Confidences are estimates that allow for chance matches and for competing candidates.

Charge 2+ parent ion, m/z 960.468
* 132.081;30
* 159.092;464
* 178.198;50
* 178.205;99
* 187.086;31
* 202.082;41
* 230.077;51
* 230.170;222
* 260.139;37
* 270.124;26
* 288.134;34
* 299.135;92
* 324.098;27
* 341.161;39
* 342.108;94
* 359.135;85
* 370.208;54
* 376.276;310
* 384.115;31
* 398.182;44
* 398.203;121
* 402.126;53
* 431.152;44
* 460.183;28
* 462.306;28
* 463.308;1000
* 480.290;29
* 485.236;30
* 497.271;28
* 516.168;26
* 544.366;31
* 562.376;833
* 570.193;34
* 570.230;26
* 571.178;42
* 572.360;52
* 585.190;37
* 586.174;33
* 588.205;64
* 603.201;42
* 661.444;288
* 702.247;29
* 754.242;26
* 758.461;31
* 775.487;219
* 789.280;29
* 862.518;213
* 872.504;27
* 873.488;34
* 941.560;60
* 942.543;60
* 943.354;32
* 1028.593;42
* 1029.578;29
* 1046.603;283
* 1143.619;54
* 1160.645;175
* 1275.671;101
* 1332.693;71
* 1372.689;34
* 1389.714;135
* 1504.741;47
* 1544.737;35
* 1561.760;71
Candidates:
1. ATWGDGGDNSPSNVVSK(tmt) (99%)
Mods: a TMT 6/10/11-plex tag on K17
Elemental formula: C78[13C]4H127N22[15N]O30
Share of listed intensity explained: 84%
Cleavages seen: 13 of 16
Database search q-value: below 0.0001
From protein: Synaptosomal-associated protein 23 (Snap23, O09044)
Fragment annotation:
y1	376.276
y2	463.308
y3	562.376
y4	661.444
y5	775.487
y6	862.518
y8	1046.603
y9	1160.645
y10	1275.671
y11	1332.693
y12	1389.714
y13	1504.741
y14	1561.760
y3-H2O	544.366
y5-NH3	758.461
y7-H2O	941.560
y7-NH3	942.543
y8-H2O	1028.593
y8-NH3	1029.578
y9-NH3	1143.619
y12-NH3	1372.689
y14-NH3	1544.737
b3-H2O	341.161
b4-H2O	398.182
b6-H2O	570.230
b10-H2O	943.354
int(NS)	202.082
int(DN)	230.077
int(TW-CO)	260.139
int(TW-H2O)	270.124
int(TW)	288.134
int(NSP)	299.135
int(WGD)	359.135
int(PSNV)	398.203
int(TWGD)	460.183
int(PSNVV)	497.271
imm W	159.092
intact tag	230.170

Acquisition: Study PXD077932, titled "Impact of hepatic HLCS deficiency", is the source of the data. The sample is from Mus musculus. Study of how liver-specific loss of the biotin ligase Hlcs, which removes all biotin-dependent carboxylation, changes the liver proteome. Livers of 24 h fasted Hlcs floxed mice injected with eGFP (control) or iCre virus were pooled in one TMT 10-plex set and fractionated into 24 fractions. Sample conditions: run type: fraction series; material: liver; genotype: Hlcs floxed; time: 24 h fasted; tmt mix: eGFP-injected control and iCre-injected Hlcs liver knockout; fraction: 23. Digestion was done with trypsin. The spectra come from Orbitrap Fusion Lumos, and fragmentation was by HCD.